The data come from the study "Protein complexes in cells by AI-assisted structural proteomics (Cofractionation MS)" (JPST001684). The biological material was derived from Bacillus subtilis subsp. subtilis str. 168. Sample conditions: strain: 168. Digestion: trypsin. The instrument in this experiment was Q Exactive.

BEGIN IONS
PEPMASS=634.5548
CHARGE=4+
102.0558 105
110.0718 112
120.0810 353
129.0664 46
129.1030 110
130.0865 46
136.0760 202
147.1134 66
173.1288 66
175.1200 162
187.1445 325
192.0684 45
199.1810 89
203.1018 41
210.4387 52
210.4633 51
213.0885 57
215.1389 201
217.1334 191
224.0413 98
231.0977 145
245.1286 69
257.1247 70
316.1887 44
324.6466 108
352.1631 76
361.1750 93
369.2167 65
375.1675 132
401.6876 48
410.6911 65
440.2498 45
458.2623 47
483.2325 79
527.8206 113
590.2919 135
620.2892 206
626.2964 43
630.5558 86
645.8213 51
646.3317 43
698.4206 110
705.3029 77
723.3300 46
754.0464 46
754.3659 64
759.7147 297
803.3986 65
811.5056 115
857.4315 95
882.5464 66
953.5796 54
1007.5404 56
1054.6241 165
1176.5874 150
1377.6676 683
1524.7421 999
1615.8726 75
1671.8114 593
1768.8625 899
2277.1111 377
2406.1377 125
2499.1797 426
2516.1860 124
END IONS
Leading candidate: EEGGRHTPFFSNYRPQFYFR (confidence 99%)
Formula: C118H159N33O31
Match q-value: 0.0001
Organism: Bacillus subtilis
Measured neutral mass: 2534.190 Da
Residues the ladder does not order: G3-T7, Y13-R14, P15-F19
Fragment assignments: y1 = 175.1200, y6 = 857.4315, y8 = 1176.5874, y9^2+ = 645.8213, y10 = 1377.6676, y11 = 1524.7421, y12 = 1671.8114, y13 = 1768.8625, y13^3+ = 590.2919, y18 = 2277.1111, y18^3+ = 759.7147, y19 = 2406.1377, y11-17^2+ = 754.3659, b6-18^2+ = 324.6466, b7-18^2+ = 375.1675, a1 = 102.0558, a2 = 231.0977, int. PF-28 = 217.1334, int. PF = 245.1286, int. HTPF = 483.2325, Imm-H = 110.0718, Imm-F = 120.0810, Imm-Y = 136.0760